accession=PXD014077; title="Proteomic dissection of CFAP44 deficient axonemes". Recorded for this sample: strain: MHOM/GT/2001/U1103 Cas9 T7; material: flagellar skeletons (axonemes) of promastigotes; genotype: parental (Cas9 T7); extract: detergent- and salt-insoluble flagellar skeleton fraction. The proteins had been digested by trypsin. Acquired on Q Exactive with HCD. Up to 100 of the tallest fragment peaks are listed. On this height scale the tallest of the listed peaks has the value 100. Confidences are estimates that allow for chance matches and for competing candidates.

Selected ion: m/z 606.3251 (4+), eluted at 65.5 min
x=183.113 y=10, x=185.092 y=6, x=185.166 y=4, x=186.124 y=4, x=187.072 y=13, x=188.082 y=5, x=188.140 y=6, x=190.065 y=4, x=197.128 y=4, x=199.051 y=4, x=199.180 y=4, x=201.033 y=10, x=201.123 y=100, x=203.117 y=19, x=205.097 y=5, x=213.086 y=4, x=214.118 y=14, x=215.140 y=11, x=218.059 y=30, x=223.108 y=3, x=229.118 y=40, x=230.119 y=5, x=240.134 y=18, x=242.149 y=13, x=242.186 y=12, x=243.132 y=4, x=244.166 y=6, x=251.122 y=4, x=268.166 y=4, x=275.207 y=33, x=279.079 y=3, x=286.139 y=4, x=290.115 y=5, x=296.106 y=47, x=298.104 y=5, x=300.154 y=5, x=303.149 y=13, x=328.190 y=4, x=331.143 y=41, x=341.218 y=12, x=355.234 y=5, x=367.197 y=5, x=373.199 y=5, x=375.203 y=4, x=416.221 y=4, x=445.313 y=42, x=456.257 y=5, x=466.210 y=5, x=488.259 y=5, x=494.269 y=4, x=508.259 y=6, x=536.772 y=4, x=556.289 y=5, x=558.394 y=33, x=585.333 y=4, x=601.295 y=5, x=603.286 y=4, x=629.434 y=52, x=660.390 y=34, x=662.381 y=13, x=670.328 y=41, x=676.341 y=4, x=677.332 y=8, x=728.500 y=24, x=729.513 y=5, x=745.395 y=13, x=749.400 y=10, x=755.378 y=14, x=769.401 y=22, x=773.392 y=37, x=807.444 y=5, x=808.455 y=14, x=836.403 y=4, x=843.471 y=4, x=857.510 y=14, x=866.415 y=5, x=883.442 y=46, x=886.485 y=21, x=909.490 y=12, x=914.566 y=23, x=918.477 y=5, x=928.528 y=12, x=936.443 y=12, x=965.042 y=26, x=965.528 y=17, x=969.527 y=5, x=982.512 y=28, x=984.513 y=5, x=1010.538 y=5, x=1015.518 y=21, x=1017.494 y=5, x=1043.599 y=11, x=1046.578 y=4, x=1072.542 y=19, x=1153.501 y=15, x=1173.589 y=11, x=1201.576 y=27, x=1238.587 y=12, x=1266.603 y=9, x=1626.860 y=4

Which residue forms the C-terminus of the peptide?
That is lysine (K).

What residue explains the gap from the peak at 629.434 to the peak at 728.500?
The interval measures 99.066 and matches valine (V), residue mass 99.068.

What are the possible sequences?
LGC[Carbamidomethyl]YPSFRDGILEGEVALGLKK - almost certain

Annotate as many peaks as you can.
y6 629.434
y4 445.313
b3 331.143
y2 275.207
y5 558.394
y18^2 965.042
y7 728.500
y9 914.566
b10 1153.501
int. ALG 242.149
a3 303.149
int. VALG 341.218
y10 1043.599
b11 1266.603
int. ALGL 355.234
int. LEG 300.154
int. PSFR 488.259
y19^2 1046.578
int. DGI 286.139
int. PSFRD 603.286

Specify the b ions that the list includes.
b3, b10 and b11.